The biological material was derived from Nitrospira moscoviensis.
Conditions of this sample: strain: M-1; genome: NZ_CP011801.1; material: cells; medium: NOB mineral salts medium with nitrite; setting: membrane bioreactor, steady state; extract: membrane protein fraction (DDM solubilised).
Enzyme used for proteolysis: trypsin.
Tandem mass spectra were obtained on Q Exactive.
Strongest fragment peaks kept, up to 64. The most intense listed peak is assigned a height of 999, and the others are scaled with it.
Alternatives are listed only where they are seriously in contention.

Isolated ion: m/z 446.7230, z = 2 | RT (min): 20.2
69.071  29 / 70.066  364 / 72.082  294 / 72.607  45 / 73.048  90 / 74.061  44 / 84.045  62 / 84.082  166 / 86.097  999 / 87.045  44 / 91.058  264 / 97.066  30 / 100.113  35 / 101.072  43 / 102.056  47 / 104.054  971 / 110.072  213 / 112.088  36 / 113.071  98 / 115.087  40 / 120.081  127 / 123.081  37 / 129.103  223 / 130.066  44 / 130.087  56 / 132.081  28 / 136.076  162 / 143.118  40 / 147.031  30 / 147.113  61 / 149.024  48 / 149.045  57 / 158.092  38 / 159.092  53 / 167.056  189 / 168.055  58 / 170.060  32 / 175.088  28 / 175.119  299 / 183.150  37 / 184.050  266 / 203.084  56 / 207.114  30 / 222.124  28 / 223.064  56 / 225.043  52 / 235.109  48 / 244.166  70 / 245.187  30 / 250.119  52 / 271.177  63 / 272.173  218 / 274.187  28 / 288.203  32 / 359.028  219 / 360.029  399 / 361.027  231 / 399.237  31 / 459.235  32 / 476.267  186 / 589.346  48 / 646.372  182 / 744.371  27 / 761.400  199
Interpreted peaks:
mz,ion
175.12,y1+ +R
288.20,y2+ +I
476.27,y4+ +GM
589.35,y5+ +L
646.37,y6+ +G
761.40,y7+ +N(+0.98)
158.09,y1-NH3+
271.18,y2-NH3+
459.24,y4-NH3+
744.37,y7-NH3+
86.10,imm. L/I
104.05,imm. M
112.09,imm. R-NH3
Putative peptide: MN(+0.98)GLGMIR (confidence 0.99)
Elemental formula: C36H65N11O11S2
Theoretical neutral mass: 891.4306 Da
Bonds covered: 6 of 7
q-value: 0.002
Protein's organism: Nitrospira moscoviensis
Neutral mass: 891.431 Da